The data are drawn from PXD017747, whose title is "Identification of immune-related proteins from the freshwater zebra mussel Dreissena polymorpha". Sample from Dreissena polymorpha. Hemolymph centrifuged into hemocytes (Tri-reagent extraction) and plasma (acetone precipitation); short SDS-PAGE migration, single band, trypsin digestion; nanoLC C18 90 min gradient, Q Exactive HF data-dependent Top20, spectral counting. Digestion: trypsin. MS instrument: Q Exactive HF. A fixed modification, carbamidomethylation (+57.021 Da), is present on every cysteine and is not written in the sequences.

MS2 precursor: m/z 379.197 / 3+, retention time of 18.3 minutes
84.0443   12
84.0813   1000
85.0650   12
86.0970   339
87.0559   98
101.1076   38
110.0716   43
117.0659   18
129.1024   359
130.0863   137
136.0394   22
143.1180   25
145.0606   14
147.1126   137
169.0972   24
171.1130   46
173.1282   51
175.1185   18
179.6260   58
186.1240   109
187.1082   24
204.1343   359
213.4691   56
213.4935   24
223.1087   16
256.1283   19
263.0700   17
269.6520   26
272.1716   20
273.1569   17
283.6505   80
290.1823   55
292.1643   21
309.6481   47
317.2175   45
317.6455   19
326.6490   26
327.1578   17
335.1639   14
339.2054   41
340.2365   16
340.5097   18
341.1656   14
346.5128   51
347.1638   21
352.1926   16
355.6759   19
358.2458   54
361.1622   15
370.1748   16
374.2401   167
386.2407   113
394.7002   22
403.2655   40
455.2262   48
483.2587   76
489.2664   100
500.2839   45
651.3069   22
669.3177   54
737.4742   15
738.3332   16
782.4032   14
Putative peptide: KGSINM(+15.99)DGLGK
Est. probability: 0.99
PTMs: oxidation on M6
Chemical formula: C46H82N14O17S
Monoisotopic mass: 1134.5703 Da
Intensity explained: 77%
Cleavages seen: 9 of 10
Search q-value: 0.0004
Taxon: Dreissena polymorpha
Ion assignments: immonium K-NH3 at 84.0813; y1-H2O at 129.1024; y2 at 204.1343; immonium L/I at 86.0970; y4 at 374.2401; y1-NH3 at 130.0863; y1 at 147.1126; b4 at 386.2407; b2 at 186.1240; y5 at 489.2664; immonium N at 87.0559; b5-NH3 at 483.2587; a4 at 358.2458; y6-H2O²⁺ at 309.6481; internal GL at 171.1130; b5 at 500.2839; y3 at 317.2175; a1 at 101.1076; internal GL-CO at 143.1180; y2-NH3 at 187.1082; b2-NH3 at 169.0972; b3-NH3 at 256.1283; internal GS-CO at 117.0659; b3 at 273.1569; internal M(+15.99)D at 263.0700; internal GS at 145.0606